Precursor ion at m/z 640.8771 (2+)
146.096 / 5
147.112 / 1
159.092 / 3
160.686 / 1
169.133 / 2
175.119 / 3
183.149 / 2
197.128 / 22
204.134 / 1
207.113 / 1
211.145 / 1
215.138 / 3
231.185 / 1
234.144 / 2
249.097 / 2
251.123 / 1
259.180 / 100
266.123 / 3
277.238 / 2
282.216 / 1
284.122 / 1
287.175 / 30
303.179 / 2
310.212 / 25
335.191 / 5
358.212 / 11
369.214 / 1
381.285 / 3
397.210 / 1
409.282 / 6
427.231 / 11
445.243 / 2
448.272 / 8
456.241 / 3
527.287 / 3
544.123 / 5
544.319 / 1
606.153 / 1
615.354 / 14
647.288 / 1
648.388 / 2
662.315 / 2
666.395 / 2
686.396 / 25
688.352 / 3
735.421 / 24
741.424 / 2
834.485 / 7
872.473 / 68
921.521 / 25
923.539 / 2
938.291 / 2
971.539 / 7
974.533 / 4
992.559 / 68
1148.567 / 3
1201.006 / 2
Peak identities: 175.119 -> y1 | 303.179 -> y3 | 544.319 -> y5 | 615.354 -> y6 | 686.396 -> y7 | 872.473 -> y8 | 971.539 -> y9 | 197.128 -> b2 | 310.212 -> b3 | 409.282 -> b4 | 666.395 -> b6 | 527.287 -> y5-NH3 | 335.191 -> y7-NH3^2 | 648.388 -> b6-H2O | 169.133 -> a2 | 282.216 -> a3 | 381.285 -> a4 | 159.092 -> imm(W)
Match: (+26.02)-LGLVWAALQGAR 85%
Share of listed intensity explained: 36% | Bond coverage: 8 of 11 | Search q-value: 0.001 | Protein match: Laminin subunit alpha-5 (LAMA5, O15230) | Protein positions: 2583-2594 | Residues whose order the peaks leave open: L1-G2, L8-Q9, G10-A11

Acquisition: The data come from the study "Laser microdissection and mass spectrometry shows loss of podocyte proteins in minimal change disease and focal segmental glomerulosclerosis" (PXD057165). The specimen is from Homo sapiens. Sample details: material: kidney glomeruli (laser-microdissected, FFPE biopsy); clinical group: membranous nephropathy. Protease used: trypsin. MS used: Q Exactive.